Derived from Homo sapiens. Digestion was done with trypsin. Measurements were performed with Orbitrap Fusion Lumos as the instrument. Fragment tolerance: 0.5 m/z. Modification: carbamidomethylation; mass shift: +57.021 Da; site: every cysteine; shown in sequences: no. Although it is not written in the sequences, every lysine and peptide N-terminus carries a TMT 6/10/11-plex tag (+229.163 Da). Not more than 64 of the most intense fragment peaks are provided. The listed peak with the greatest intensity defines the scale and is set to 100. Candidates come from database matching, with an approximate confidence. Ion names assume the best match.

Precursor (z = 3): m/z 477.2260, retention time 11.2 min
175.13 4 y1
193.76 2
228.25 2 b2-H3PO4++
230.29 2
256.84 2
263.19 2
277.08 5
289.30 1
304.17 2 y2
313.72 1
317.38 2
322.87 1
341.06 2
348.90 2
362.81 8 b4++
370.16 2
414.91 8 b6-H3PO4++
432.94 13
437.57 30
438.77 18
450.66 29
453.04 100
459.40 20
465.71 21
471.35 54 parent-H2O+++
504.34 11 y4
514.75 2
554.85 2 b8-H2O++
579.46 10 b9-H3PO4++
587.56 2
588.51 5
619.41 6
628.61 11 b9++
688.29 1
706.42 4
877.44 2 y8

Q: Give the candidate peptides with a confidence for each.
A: {"RS(+79.97)GNSDSIER": 0.99}

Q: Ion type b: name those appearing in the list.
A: b4 and b9.

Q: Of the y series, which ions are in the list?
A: y1, y2, y4 and y8.